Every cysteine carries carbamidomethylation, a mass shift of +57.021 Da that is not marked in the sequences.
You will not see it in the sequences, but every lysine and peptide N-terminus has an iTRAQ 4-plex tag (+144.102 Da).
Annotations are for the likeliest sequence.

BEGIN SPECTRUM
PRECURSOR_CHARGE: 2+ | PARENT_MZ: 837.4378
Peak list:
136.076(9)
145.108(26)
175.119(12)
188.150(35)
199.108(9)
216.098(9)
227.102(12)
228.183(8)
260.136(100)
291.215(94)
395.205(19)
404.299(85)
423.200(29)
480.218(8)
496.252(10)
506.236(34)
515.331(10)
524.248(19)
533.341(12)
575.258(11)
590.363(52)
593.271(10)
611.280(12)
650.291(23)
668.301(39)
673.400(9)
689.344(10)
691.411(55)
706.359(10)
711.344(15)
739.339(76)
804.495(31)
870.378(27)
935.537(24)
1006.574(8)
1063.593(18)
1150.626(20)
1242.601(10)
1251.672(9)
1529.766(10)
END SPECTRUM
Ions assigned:
- y1, 291.215
- y2, 404.299
- y3, 533.341
- y4, 590.363
- y5, 691.411
- y6, 804.495
- y7, 935.537
- y8, 1006.574
- y9, 1063.593
- y10, 1150.626
- y11, 1251.672
- b1, 260.136
- b2, 423.200
- b3, 524.248
- b4, 611.280
- b5, 668.301
- b6, 739.339
- b7, 870.378
- y3-H2O, 515.331
- y5-H2O, 673.400
- b3-H2O, 506.236
- b4-H2O, 593.271
- b5-H2O, 650.291
- a2, 395.205
- a3, 496.252
- a6, 711.344
- internal SGA, 216.098
- imm(Y), 136.076
- intact tag, 145.108
Match: DYTSGAMLTGELK
How sure: 0.99
Molecular formula: C67[13C]6H120N16[15N]2O24S
Mass error: +1.5 ppm
Protein: Tryptophan--tRNA ligase, cytoplasmic (Wars1, P32921)
Protein positions: 423-435
Species: Mus musculus

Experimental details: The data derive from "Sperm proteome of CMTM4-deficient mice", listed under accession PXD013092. This sample is of Mus musculus origin. Sample conditions: material: sperm; itraq mix: Cmtm4 knockout and wild type. Digestion protease: trypsin. Measured on Q Exactive.